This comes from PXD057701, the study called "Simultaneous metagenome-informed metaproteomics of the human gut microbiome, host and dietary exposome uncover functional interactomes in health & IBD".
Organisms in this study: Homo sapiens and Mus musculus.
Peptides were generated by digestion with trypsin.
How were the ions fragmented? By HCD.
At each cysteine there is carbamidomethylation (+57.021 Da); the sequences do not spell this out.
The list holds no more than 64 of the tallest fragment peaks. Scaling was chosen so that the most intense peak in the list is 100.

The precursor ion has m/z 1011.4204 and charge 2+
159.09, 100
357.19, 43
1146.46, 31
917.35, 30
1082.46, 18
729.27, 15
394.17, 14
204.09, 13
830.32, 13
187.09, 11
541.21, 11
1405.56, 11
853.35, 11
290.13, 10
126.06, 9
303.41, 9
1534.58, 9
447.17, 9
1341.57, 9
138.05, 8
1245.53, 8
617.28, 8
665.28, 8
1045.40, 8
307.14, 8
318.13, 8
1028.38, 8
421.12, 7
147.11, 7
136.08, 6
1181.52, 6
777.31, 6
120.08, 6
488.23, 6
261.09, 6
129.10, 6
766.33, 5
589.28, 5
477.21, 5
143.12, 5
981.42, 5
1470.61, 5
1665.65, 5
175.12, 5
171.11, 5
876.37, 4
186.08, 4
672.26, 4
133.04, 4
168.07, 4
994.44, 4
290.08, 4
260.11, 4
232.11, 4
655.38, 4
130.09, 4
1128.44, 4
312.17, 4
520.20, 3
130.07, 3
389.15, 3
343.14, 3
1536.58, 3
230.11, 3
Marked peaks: y1-H2O = 129.10 | y1-NH3 = 130.09 | immonium C(cam) = 133.04 | a2 = 143.12 | y1 = 147.11 | immonium W = 159.09 | b2 = 171.11 | internal-TQ = 230.11 | internal-CV-CO = 232.11 | internal-CV = 260.11 | internal-ME = 261.09 | internal-EC = 290.08 | internal-WM-CO = 290.13 | y2 = 307.14 | internal-WM = 318.13 | b3 = 357.19 | internal-ECV = 389.15 | y3 = 394.17 | internal-MEC = 421.12 | internal-WME = 447.17 | y4-CH4SO = 477.21 | b4 = 488.23 | y4 = 541.21 | a5 = 589.28 | b5 = 617.28 | y6-CH4SO = 665.28 | y5 = 672.26 | y6 = 729.27 | y7-CH4SO = 766.33 | b6 = 777.31 | y7 = 830.32 | y8-CH4SO = 853.35 | b7 = 876.37 | y8 = 917.35 | y9-NH3 = 1028.38 | y9 = 1045.40 | y10-CH4SO = 1082.46 | y10-H2O = 1128.44 | y10 = 1146.46 | y11-CH4SO = 1181.52 | y11 = 1245.53 | y12-CH4SO = 1341.57 | y12 = 1405.56 | y13-CH4SO = 1470.61 | y14 = 1665.65
First choice: GLWMECVTQSTGMM[Oxidation]SCK
Probability: 0.95
Lower-ranked matches: GLWMECVTQSTGM[Oxidation]MSCK (prob. 0.05)
Localization is not certain.
Modified residues: oxidation on M14
Chemical formula: C81H132N22O28S5
Theoretical neutral mass: 2020.8185 Da
Precursor error: +3.8 ppm
Protein match: Claudin-7 (Cldn7, Q9Z261)
Residues: 49-65
Measured neutral mass: 2020.826 Da
Order taken from the database: G1-L2